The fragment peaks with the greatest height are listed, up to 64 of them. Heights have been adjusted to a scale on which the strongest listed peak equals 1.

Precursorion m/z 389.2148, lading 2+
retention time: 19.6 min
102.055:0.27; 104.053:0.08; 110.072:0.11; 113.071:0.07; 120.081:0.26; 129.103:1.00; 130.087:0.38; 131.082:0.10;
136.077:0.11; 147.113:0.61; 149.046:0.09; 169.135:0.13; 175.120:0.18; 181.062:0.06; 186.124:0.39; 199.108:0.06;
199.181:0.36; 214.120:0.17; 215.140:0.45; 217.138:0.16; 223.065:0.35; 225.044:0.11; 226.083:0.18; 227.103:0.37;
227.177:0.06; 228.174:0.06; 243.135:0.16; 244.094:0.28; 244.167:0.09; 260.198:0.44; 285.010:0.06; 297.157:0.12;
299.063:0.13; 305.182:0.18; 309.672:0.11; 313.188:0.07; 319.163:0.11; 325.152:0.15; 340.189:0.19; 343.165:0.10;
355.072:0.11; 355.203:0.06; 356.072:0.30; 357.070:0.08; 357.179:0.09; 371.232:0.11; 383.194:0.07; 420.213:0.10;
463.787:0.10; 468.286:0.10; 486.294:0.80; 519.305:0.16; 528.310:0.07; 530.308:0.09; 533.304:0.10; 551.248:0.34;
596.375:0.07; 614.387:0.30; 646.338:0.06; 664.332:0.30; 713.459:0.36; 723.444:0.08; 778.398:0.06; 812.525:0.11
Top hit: LLMDGTK (0.98)
Precursor error: +6.2 ppm | Explained intensity: 28% | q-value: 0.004 | From protein: Altered inheritance of mitochondria protein 46, mitochondrial (AIM46, P38885) | Position in protein: 199-205
Peak assignments: 104.053 M immonium, 129.103 y1-H2O, 130.087 y1-NH3, 147.113 y1, 199.181 a2, 227.177 b2, 305.182 y3, 420.213 y4, 551.248 y5, 664.332 y6

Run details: Material from Saccharomyces cerevisiae was analysed. Sample conditions: material: mitochondria; genotype: wild type; method: Orbitrap Exploris 480, DDA positive mode. The digest was prepared with trypsin. MS/MS fragmentation: HCD.